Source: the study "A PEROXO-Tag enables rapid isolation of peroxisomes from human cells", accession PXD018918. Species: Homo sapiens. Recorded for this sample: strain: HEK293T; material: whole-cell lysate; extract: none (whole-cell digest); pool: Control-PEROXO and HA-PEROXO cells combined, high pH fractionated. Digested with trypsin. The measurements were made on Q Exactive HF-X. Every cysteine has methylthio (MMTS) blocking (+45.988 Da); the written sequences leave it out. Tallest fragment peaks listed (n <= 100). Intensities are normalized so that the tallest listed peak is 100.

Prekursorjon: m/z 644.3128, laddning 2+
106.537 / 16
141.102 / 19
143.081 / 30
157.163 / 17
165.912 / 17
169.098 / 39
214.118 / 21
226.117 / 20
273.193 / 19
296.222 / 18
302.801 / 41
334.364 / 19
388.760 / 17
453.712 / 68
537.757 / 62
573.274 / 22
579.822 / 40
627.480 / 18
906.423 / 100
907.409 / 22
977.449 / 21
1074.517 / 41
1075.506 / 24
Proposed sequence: AAAPAPVSEAVCR
Posterior probability: 90%
Other contenders: -
Elemental formula: C53H90N16O17S2 | Monoisotopic mass: 1286.6111 Da | Error: -0.1 ppm | Share of listed intensity explained: 59% | Source protein: Calpastatin (CAST, P20810) | Position in protein: 397-409 | Species: Homo sapiens | Measured neutral mass: 1286.611 Da | Order taken from the database: P6-R13
Peak assignments: 141.102 (int. AP-CO) | 143.081 (b2) | 169.098 (int. AP) | 214.118 (b3) | 453.712 (y8²⁺) | 537.757 (y10²⁺) | 573.274 (y11²⁺) | 906.423 (y8) | 977.449 (y9) | 1074.517 (y10)